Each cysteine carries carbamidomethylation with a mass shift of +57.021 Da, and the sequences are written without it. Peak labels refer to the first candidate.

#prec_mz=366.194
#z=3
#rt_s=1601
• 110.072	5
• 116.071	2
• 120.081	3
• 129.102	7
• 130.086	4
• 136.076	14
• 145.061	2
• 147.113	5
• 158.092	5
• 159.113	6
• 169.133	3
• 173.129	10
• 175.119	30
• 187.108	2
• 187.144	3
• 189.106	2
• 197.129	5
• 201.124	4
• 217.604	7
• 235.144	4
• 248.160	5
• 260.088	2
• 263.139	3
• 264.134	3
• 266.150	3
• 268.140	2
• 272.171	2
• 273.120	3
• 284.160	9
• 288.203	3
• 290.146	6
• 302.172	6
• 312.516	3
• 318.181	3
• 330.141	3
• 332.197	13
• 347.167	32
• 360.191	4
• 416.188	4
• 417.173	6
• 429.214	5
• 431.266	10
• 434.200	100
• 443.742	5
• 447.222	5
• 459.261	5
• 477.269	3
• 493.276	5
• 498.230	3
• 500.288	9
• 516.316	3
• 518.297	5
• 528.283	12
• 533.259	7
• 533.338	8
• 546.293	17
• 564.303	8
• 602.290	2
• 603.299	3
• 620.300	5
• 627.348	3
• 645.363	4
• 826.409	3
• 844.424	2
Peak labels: 175.119 y1 +R, 290.146 y2 +D, 347.167 y3 +G, 434.200 y4 +S, 217.604 y4(2+), 620.300 y6 +SV, 263.139 b2 +VY, 477.269 b4 +TL, 564.303 b5 +S, 158.092 y1-NH3, 273.120 y2-NH3, 330.141 y3-NH3, 416.188 y4-H2O, 417.173 y4-NH3, 602.290 y6-H2O, 459.261 b4-H2O, 546.293 b5-H2O, 645.363 b6-H2O, 235.144 a2, 360.191 precursor-H2O(3+), 145.061 SG internal, 159.113 SV-CO internal, 173.129 LS-CO internal, 187.108 SV internal, 201.124 LS internal, 260.088 SGD internal, 284.160 TLS-H2O internal, 302.172 TLS internal, 136.076 immonium Y
Shortlist:
* VYTLSVSGDR, 0.99
PTMs: none
Calculated mass: 1095.5560 Da
Explained intensity: 65%
Cleavages seen: 7 of 9
From protein: Mitotic checkpoint protein BUB3 (BUB3, O43684)
Position in protein: 140-149
Taxon: Homo sapiens
Order not shown by the fragments: V1-Y2, T3-L4

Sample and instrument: organism=Homo sapiens. Digestion enzyme: trypsin. MS2 fragmentation method: HCD.